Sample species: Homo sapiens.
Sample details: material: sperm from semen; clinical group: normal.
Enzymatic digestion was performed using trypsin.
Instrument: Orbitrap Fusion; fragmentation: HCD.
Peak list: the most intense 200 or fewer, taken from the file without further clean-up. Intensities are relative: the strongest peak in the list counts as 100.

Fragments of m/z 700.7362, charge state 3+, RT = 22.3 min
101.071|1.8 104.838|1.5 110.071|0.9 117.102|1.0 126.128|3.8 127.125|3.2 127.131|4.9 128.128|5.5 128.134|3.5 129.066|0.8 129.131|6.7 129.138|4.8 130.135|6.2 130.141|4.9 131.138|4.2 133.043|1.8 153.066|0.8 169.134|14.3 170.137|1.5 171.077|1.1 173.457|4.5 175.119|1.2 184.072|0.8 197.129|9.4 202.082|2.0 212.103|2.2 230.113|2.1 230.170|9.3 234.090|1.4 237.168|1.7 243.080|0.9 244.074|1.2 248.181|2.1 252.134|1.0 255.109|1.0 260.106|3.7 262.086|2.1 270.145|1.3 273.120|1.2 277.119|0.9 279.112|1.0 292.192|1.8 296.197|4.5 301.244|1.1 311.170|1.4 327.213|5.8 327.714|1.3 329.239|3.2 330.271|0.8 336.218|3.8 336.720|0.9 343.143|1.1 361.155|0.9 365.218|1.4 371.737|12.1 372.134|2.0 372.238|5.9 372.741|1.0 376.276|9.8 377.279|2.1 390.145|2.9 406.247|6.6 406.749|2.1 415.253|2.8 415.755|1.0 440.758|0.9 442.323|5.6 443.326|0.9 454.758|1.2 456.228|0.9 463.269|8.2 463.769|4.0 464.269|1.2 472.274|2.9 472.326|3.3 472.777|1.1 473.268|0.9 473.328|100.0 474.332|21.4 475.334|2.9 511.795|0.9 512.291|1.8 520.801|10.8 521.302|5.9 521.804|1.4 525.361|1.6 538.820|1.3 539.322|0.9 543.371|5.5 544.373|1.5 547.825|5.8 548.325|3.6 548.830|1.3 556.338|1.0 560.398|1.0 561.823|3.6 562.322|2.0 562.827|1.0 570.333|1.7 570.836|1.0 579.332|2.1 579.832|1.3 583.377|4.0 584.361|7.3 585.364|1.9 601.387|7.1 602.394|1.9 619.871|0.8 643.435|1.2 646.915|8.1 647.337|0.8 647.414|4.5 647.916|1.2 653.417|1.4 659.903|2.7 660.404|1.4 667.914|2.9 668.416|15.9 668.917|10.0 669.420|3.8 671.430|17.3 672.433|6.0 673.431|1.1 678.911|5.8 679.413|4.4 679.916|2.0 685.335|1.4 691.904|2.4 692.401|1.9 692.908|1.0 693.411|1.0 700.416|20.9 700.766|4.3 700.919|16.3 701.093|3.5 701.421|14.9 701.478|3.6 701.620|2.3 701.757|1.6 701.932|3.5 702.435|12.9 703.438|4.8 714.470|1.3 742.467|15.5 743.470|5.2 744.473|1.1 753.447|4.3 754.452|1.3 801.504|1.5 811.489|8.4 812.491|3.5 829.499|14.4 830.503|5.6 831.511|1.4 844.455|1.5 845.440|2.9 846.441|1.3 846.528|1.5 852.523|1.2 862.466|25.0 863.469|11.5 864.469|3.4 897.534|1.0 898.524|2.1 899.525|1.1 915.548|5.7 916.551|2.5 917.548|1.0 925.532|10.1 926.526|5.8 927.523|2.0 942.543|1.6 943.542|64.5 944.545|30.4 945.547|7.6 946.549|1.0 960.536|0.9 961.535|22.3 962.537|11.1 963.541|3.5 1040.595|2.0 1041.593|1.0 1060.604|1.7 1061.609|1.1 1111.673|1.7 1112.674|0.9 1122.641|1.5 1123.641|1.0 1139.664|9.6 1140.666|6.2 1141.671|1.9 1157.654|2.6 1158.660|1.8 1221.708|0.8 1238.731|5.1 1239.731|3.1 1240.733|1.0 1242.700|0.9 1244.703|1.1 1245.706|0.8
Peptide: [+229.1629]-VLTQASNPVVC[+57.0215]TQPK[+229.1629] (prob. 0.99)
PTMs: a TMT 6/10/11-plex tag on the N-terminus, carbamidomethylation on C11 and a TMT 6/10/11-plex tag on K15
Molecular formula: C86[13C]8H160N22[15N]2O27S
Mass error: +2.5 ppm
Share of listed intensity explained: 68%
Backbone bonds with an ion: 14 of 14
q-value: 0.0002
Source protein: Transmembrane protease serine 2 (TMPRSS2, O15393)
Location: 56-70
Protein's organism: Homo sapiens
Precursor neutral mass: 2099.187 Da
What each peak is: {"101.071": "imm. Q", "126.128": "reporter", "127.125": "reporter", "127.131": "reporter", "128.128": "reporter", "128.134": "reporter", "129.131": "reporter", "129.138": "reporter", "130.135": "reporter", "130.141": "reporter", "131.138": "reporter", "133.043": "imm. C(cam)", "169.134": "internal-PV-CO", "170.137": "internal-PV-CO isotope", "184.072": "internal-SN-H2O", "197.129": "internal-PV", "202.082": "internal-SN", "212.103": "internal-NP", "230.113": "internal-TQ", "230.170": "cleaved tag", "234.090": "internal-C[+57.0215]T-CO", "237.168": "y2 2+", "244.074": "internal-C[+57.0215]T-H2O", "255.109": "internal-ASN-H2O", "260.106": "internal-VC[+57.0215]", "262.086": "internal-C[+57.0215]T", "273.120": "internal-ASN", "296.197": "internal-PVV", "301.244": "a1", "311.170": "internal-NPV", "329.239": "b1", "343.143": "internal-VC[+57.0215]T-H2O", "361.155": "internal-VC[+57.0215]T", "372.134": "internal-C[+57.0215]TQ-H2O", "376.276": "y1", "377.279": "y1 isotope", "390.145": "internal-C[+57.0215]TQ", "442.323": "b2", "443.326": "b2 isotope", "456.228": "internal-PVVC[+57.0215]", "473.328": "y2", "474.332": "y2 isotope", "475.334": "y2 2nd isotope", "525.361": "b3-H2O", "543.371": "b3", "544.373": "b3 isotope", "579.332": "y8 2+", "579.832": "y8 2+ isotope", "583.377": "y3-H2O", "584.361": "y3-NH3", "585.364": "y3-NH3 isotope", "601.387": "y3", "602.394": "y3 isotope", "643.435": "a4", "653.417": "b4-H2O", "671.430": "b4", "672.433": "b4 isotope", "673.431": "b4 2nd isotope", "685.335": "internal-PVVC[+57.0215]TQ", "702.435": "y4", "703.438": "y4 isotope", "714.470": "a5", "742.467": "b5", "743.470": "b5 isotope", "744.473": "b5 2nd isotope", "801.504": "a6", "811.489": "b6-H2O", "812.491": "b6-H2O isotope", "829.499": "b6", "830.503": "b6 isotope", "831.511": "b6 2nd isotope", "844.455": "y5-H2O", "845.440": "y5-NH3", "846.441": "y5-NH3 isotope", "862.466": "y5", "863.469": "y5 isotope", "864.469": "y5 2nd isotope", "915.548": "a7", "916.551": "a7 isotope", "917.548": "a7 2nd isotope", "925.532": "b7-H2O", "943.542": "b7", "944.545": "b7 isotope", "945.547": "b7 2nd isotope", "946.549": "b7 3rd isotope", "961.535": "y6", "962.537": "y6 isotope", "963.541": "y6 2nd isotope", "1040.595": "b8", "1041.593": "b8 isotope", "1060.604": "y7", "1061.609": "y7 isotope", "1111.673": "a9", "1112.674": "a9 isotope", "1122.641": "b9-NH3", "1123.641": "b9-NH3 isotope", "1139.664": "b9", "1140.666": "b9 isotope", "1141.671": "b9 2nd isotope", "1157.654": "y8", "1158.660": "y8 isotope", "1221.708": "b10-NH3", "1238.731": "b10", "1239.731": "b10 isotope", "1240.733": "b10 2nd isotope"}